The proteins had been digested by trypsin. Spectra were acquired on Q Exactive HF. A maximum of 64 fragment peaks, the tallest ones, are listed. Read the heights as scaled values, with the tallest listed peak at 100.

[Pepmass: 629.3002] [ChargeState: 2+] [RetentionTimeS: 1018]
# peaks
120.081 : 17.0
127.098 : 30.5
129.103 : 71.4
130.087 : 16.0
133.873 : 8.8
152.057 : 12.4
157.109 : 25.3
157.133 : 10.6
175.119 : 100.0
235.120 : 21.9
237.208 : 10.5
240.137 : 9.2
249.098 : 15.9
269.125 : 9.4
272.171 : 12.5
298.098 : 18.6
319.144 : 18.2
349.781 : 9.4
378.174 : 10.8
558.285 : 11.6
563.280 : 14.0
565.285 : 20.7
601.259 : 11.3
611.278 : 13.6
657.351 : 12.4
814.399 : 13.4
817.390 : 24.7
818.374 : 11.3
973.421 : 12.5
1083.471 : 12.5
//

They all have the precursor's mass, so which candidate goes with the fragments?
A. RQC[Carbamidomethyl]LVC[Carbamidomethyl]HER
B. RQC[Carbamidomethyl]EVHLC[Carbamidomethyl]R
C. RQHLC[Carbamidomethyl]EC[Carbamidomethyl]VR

(A)
Totals of matched b and y ions: 7 for A, 3 for B and 3 for C.

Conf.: 0.99
Assigned peaks:
157.109 y1-H2O+
175.119 y1+
558.285 b4+
601.259 y4+
657.351 b5+
817.390 b6+
973.421 y7+
1083.471 b8+